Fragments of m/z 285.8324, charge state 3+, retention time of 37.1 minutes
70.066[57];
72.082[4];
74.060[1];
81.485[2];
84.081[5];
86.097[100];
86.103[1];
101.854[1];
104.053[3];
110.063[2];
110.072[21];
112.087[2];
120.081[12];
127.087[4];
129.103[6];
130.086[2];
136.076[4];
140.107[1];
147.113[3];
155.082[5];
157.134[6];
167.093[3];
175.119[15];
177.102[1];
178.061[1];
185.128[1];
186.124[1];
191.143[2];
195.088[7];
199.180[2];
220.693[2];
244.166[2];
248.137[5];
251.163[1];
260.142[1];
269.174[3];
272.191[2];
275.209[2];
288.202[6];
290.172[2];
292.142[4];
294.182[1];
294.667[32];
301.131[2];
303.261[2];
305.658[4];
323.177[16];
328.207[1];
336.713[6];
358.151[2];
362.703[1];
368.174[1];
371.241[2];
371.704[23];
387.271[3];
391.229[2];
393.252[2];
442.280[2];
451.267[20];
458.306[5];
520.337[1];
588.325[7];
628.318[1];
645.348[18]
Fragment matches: 175.119 = y1, 288.202 = y2, 451.267 = y3, 588.325 = y4, 294.667 = y4(2+), 645.348 = y5, 323.177 = y5(2+), 371.704 = y6(2+), 248.137 = y6(3+), 628.318 = y5-NH3, 127.087 = internal-PG-CO, 155.082 = internal-PG, 167.093 = internal-GH-CO, 195.088 = internal-GH, 292.142 = internal-PGH, 301.131 = internal-HY, 358.151 = internal-GHY, 70.066 = immonium P, 86.097 = immonium L/I, 110.072 = immonium H, 112.087 = immonium R-NH3, 136.076 = immonium Y
Peptide call: LPGHYLR - near certain
Mass error: -1.1 ppm; Cleavages seen: 6 of 6; Neutral mass: 854.475 Da; Stretches of unproven order: none

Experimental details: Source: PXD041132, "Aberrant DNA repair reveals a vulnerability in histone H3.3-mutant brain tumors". The sample analysed here came from Homo sapiens. Recorded for this sample: strain: U2OS; material: cells (histone gel bands from total extract). Proteolysis was carried out with trypsin. How were the spectra acquired? On Q Exactive HF, using HCD.